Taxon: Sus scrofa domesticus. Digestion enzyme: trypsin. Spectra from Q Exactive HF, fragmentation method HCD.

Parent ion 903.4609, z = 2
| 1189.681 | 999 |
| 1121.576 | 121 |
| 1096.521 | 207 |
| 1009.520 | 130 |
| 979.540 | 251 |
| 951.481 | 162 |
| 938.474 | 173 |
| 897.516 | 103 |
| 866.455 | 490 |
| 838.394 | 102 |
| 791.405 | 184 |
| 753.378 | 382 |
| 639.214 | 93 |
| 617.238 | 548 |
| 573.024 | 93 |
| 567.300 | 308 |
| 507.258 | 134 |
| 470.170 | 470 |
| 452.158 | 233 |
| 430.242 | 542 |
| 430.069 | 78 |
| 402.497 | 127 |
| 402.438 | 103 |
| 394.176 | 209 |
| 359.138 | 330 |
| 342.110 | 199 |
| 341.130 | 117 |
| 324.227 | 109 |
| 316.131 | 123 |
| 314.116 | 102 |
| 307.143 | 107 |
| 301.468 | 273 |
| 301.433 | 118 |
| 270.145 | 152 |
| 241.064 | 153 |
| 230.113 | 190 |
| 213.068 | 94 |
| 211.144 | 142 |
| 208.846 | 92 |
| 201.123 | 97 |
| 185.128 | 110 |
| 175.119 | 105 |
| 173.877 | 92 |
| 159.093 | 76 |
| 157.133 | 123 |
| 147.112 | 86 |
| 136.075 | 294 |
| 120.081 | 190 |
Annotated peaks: 175.12 = y1 +R | 430.24 = y4 +PSA | 567.30 = y5 +H | 753.38 = y6 +W | 866.46 = y7 +L | 979.54 = y8 +I | 1189.68 = y10 +PL | 241.06 = b2 +C[Pyro-carbamidomethyl]P | 342.11 = b3 +T | 470.17 = b4 +Q | 617.24 = b5 +F | 452.16 = b4-H2O | 213.07 = a2 | 314.12 = a3 | 211.14 = int. PL | 230.11 = int. TQ | 324.23 = int. PLI | 120.08 = immonium F | 159.09 = immonium W
Candidates:
1. C[Pyro-carbamidomethyl]PTQFPLILWHPSAR - 75%